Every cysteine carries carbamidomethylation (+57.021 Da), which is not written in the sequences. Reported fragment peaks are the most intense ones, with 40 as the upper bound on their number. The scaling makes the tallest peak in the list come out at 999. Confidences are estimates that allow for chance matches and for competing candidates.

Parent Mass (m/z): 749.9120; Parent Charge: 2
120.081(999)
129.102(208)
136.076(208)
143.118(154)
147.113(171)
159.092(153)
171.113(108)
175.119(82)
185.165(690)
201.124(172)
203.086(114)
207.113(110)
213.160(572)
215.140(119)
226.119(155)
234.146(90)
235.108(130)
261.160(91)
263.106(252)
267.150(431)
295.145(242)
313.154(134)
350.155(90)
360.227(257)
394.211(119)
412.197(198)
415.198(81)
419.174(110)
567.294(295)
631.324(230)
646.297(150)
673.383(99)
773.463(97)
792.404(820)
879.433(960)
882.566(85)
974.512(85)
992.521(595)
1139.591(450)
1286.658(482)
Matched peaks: y1 +K (147.113); y2 +S (234.146); y4 +WF (567.294); y6 +PQ (792.404); y7 +S (879.433); y8 +L (992.521); y9 +F (1139.591); y10 +F (1286.658); b2 +IV (213.160); b3 +F (360.227); y1-H2O (129.102); y8-H2O (974.512); a2 (185.165); LS internal (201.124); FS-CO internal (207.113); PQ internal (226.119); FS internal (235.108); FL internal (261.160); FF-CO internal (267.150); FF internal (295.145); SPQ internal (313.154); VFF internal (394.211); PQW internal (412.197); PQWFS internal (646.297); immonium F (120.081); immonium W (159.092)
Proposed peptide: IVFFLSPQWFSK, 0.99
Formula: C77H107N15O16 | Bonds covered: 8 of 11 | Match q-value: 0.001

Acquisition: The proteins had been digested by trypsin. The instrument used was Orbitrap Exploris 480.